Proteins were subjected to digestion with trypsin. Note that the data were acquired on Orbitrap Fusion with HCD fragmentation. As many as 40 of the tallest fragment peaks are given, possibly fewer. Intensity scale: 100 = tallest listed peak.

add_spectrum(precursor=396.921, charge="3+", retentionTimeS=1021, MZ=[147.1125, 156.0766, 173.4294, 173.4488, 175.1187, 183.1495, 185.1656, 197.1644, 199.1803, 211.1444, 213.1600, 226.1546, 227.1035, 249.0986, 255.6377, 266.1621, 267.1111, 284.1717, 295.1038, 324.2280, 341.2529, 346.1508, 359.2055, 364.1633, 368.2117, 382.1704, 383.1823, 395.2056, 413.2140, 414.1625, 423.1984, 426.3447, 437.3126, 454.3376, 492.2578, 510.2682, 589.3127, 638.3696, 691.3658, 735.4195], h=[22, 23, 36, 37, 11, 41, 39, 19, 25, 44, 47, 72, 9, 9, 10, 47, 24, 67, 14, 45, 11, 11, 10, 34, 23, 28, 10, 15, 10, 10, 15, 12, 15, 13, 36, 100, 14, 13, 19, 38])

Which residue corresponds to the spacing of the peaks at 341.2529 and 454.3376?
The gap amounts to 113.0847; the matching residue is leucine or isoleucine (L/I) at residue mass 113.0841.

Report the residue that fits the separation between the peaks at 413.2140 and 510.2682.
Peak-to-peak difference 97.0542; matches proline (P), residue mass 97.0528.

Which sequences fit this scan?
KVLLPKPEHK
Estimated probability: 0.99
Runners-up: -

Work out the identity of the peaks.
510.2682 = y4, 226.1546 = internal PK, 284.1717 = y2, 213.1600 = internal VL, 266.1621 = y2-H2O, 324.2280 = b3-NH3, 211.1444 = b2-NH3, 185.1656 = internal VL-CO, 735.4195 = y6, 492.2578 = y4-H2O, 364.1633 = internal PEH, 267.1111 = internal EH, 368.2117 = y6++, 147.1125 = y1, 395.2056 = y3-H2O, 437.3126 = b4-NH3, 589.3127 = internal PKPEH, 638.3696 = y5, 454.3376 = b4, 426.3447 = a4, 346.1508 = internal PEH-H2O, 341.2529 = b3, 359.2055 = y6-H2O++, 413.2140 = y3, 255.6377 = y4++, 227.1035 = internal PE, 249.0986 = internal EH-H2O

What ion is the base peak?
At m/z 510.2682 the ion is y4, which denotes the last 4 residues (PEHK), charge 1+.

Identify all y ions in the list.
y1, y2, y3, y4, y5 and y6.